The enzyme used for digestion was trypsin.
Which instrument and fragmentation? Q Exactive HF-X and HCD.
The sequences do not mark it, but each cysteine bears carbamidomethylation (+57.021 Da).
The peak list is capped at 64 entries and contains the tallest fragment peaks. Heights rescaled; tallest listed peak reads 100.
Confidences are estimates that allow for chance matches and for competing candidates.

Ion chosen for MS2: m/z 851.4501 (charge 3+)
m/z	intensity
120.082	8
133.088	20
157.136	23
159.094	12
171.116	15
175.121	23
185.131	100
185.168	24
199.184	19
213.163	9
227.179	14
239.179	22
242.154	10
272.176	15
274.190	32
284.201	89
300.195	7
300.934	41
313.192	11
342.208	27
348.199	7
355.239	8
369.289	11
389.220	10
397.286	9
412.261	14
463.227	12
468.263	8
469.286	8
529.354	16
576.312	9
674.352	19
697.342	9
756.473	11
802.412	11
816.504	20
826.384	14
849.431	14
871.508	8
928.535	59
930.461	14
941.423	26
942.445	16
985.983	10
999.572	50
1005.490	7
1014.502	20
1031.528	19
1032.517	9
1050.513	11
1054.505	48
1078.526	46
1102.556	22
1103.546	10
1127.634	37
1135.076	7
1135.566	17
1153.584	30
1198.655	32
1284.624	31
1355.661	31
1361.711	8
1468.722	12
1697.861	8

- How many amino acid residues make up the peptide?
  Length: 25 residues.

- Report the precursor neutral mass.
  2551.328 Da, found by subtracting 1.00728 from the m/z and multiplying the difference by 3.

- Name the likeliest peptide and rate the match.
  IAVLGAGSWGTALAMVLDENGHDVR
Probability correct: 0.99
Next best: -

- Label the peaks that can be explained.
  157.136 a2+, 159.094 Imm-W, 171.116 AV internal, 175.121 y1+, 185.131 b2+, 185.168 VL-CO internal, 213.163 VL internal, 242.154 LGA internal, 274.190 y2+, 284.201 b3+, 369.289 a4+, 389.220 y3+, 397.286 b4+, 697.342 y6+, 826.384 y7+, 849.431 y16++, 941.423 y8+, 985.983 y18++, 1005.490 y19-H2O++, 1014.502 y19++, 1054.505 y9+, 1078.526 y21++, 1135.076 y22++, 1135.566 y10-H2O+, 1153.584 y10+, 1284.624 y11+, 1355.661 y12+, 1468.722 y13+, 1697.861 y16+
Likely co-fragmented peptide: LLDYAQAGDNIGALLR, charge 2, m/z 851.97; its peaks: 227.179 b2+, 342.208 b3+, 529.354 y5+, 576.312 b5+, 871.508 y8+, 928.535 y9+, 999.572 y10+, 1127.634 y11+